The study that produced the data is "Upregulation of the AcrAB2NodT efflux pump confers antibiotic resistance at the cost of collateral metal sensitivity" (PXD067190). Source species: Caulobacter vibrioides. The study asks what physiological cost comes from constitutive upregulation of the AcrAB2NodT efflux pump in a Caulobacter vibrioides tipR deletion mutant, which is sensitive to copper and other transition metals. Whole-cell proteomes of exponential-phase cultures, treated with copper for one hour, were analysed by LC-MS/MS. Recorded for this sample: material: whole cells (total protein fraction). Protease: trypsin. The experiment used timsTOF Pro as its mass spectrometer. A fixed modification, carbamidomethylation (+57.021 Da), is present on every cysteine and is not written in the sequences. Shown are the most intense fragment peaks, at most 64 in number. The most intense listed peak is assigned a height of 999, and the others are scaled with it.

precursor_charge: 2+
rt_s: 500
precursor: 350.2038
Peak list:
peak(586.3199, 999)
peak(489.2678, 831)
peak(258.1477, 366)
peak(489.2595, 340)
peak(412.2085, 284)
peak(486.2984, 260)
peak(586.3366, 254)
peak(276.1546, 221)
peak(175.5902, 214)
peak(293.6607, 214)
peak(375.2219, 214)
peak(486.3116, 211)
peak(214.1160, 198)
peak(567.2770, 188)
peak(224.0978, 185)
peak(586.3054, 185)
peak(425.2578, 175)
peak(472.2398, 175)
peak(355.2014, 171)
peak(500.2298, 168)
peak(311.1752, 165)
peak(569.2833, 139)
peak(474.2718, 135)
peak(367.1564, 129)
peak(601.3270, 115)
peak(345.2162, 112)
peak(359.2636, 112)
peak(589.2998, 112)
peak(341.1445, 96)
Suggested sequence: AAAPLEK
Estimated probability: 75%
Also possible: anything else (prob. 25%)
Neutral mass: 698.393 Da
Explained peaks: y2-H2O (258.1477), y4 (486.2984), y2 (276.1546), b3 (214.1160), b4 (311.1752)